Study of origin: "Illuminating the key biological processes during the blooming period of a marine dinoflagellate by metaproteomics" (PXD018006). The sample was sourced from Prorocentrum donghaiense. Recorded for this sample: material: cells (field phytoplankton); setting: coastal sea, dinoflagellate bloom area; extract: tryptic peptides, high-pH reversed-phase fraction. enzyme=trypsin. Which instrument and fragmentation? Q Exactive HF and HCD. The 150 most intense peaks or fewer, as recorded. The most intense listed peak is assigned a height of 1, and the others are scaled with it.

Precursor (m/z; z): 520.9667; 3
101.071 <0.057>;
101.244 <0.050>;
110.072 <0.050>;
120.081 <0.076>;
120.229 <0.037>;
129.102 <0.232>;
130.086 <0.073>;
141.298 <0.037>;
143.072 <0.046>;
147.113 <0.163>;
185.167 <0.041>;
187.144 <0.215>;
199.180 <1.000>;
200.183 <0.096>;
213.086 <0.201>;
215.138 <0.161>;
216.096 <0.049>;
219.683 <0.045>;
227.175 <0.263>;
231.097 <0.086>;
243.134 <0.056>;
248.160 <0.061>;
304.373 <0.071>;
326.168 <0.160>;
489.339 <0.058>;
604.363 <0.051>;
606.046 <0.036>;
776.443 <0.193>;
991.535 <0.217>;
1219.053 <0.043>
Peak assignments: 147.113 [y1 +K], 248.160 [y2 +T], 489.339 [y4 +KL], 604.363 [y5 +D], 776.443 [y7 +AT], 991.535 [y9 +SQ], 227.175 [b2 +LL], 129.102 [y1-H2O], 130.086 [y1-NH3], 199.180 [a2], 187.144 [internal TL-CO], 213.086 [internal ET-H2O], 215.138 [internal TL], 216.096 [internal SQ], 231.097 [internal ET], 243.134 [internal LE], 101.071 [imm Q], 200.183 [a2 isotope]
Candidate sequences:
  LLETLSQATDKLTK | secure, 99%
Monoisotopic mass: 1559.8770 Da | Precursor error: +0.8 ppm | Bonds covered: 7 of 13 | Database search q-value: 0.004 | Residues the ladder does not order: E3-L5, S6-Q7, A8-T9, K11-L12